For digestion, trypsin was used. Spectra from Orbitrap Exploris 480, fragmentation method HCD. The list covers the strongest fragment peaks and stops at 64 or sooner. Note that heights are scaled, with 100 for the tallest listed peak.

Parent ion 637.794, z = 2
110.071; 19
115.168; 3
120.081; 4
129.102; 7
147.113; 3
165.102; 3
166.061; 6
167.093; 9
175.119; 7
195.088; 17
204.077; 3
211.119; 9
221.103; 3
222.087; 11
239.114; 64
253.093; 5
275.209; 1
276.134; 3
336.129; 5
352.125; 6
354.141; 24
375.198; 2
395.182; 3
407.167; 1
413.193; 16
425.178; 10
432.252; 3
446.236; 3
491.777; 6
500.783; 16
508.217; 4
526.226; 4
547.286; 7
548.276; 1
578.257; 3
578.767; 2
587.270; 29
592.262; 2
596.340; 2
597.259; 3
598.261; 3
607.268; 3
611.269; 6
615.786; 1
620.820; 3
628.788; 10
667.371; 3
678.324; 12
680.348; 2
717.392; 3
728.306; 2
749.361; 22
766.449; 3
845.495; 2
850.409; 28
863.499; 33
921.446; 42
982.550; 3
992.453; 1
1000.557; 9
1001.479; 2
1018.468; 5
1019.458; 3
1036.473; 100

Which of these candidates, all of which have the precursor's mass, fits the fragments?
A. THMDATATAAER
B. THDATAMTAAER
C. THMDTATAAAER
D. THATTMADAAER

(B)

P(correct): 0.99
Matched peaks:
  1036.47 y10
  239.11 b2
  921.45 y9
  587.27 y11++
  850.41 y8
  354.14 b3
  749.36 y7
  110.07 immonium H
  678.32 y6
  628.79 precursor-H2O++
  425.18 b4
  211.12 a2
  547.29 y5
  175.12 y1
  253.09 internal-HD
  1018.47 y10-H2O
  336.13 b3-H2O
  526.23 b5
  508.22 b5-H2O
  597.26 b6
  221.10 b2-H2O
  446.24 y4
  375.20 y3
  728.31 b7
  407.17 b4-H2O
Apparently also in the isolation window: FQHPVAGTYKK, 2+, precursor 638.35. Ions: y1 147.11, y2 275.21, b2 276.13, b3 413.19, y5 596.34, b6 680.35, y7 766.45, y8 863.50, y9 1000.56, b9 1001.48